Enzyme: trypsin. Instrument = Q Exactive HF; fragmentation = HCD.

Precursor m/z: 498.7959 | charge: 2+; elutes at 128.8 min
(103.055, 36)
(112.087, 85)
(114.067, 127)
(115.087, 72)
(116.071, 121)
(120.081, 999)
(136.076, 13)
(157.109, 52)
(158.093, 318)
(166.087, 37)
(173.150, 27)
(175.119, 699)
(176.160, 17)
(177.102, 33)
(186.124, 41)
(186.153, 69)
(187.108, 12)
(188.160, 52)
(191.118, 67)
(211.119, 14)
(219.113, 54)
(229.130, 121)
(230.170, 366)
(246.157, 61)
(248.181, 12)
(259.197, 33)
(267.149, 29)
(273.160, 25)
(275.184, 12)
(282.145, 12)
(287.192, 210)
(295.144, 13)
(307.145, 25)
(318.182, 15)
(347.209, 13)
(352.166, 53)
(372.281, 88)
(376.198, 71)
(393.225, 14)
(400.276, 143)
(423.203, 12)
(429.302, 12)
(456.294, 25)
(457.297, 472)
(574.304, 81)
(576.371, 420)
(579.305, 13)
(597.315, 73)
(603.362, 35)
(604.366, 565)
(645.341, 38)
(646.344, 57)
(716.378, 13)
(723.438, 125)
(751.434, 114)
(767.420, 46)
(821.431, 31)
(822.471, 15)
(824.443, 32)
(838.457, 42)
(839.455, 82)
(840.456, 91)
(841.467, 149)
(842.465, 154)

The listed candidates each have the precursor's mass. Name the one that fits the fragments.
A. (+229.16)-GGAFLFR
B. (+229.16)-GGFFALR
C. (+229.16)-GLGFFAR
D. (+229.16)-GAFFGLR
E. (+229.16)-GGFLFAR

C: (+229.16)-GLGFFAR. Matching the b and y ions to the spectrum gives 3 for A, 3 for B, 10 for C, 3 for D and 7 for E.

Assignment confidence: 0.99
Peaks accounted for: 175.119 (y1), 246.157 (y2), 393.225 (y3), 597.315 (y5), 287.192 (b1), 400.276 (b2), 457.297 (b3), 604.366 (b4), 751.434 (b5), 822.471 (b6), 157.109 (y1-H2O), 158.093 (y1-NH3), 229.130 (y2-NH3), 376.198 (y3-NH3), 259.197 (a1), 372.281 (a2), 429.302 (a3), 576.371 (a4), 723.438 (a5), 191.118 (internal FA-CO), 219.113 (internal FA), 267.149 (internal FF-CO), 295.144 (internal FF), 318.182 (internal LGF), 352.166 (internal GFF), 423.203 (internal GFFA), 112.087 (imm(R-NH3)), 120.081 (imm(F)), 230.170 (tag ion)